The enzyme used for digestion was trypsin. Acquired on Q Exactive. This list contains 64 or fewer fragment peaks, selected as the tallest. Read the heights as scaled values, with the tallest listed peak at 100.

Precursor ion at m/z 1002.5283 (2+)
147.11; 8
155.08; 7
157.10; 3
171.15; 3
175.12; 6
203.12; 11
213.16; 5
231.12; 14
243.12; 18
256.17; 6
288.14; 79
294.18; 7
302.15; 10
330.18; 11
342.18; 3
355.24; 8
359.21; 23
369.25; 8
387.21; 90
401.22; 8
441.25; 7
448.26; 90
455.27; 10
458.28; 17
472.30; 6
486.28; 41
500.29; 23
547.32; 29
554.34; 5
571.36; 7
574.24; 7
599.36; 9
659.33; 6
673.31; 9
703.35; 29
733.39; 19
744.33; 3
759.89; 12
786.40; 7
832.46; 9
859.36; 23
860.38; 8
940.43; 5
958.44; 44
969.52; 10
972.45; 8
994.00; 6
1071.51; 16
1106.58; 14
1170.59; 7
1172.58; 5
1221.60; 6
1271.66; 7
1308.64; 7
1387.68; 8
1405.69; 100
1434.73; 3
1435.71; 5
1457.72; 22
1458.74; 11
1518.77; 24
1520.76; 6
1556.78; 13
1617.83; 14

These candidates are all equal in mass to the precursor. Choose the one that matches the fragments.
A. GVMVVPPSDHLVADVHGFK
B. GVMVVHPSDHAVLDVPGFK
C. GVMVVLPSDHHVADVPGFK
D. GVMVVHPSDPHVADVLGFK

C fits best. Matched b and y ions by option: 9 for A, 13 for B, 24 for C and 9 for D.

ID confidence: high
Matched peaks:
  147.11 y(1)+
  155.08 PG internal
  157.10 b(2)+
  203.12 VM-CO internal
  213.16 VL internal
  231.12 VM internal
  288.14 b(3)+
  294.18 y(2)+
  302.15 PGF internal
  330.18 VMV internal
  359.21 a(4)+
  387.21 b(4)+
  401.22 VPGF internal
  448.26 y(4)+
  458.28 a(5)+
  486.28 b(5)+
  547.32 y(5)+
  571.36 a(6)+
  574.24 PSDHH internal
  599.36 b(6)+
  673.31 PSDHHV internal
  703.35 y(13)++
  733.39 y(7)+
  759.89 y(14)++
  832.46 y(8)+
  969.52 y(9)+
  1106.58 y(10)+
  1172.58 b(11)+
  1221.60 y(11)+
  1271.66 b(12)+
  1308.64 y(12)+
  1387.68 y(13)-H2O+
  1405.69 y(13)+
  1457.72 b(14)+
  1518.77 y(14)+
  1556.78 b(15)+
  1617.83 y(15)+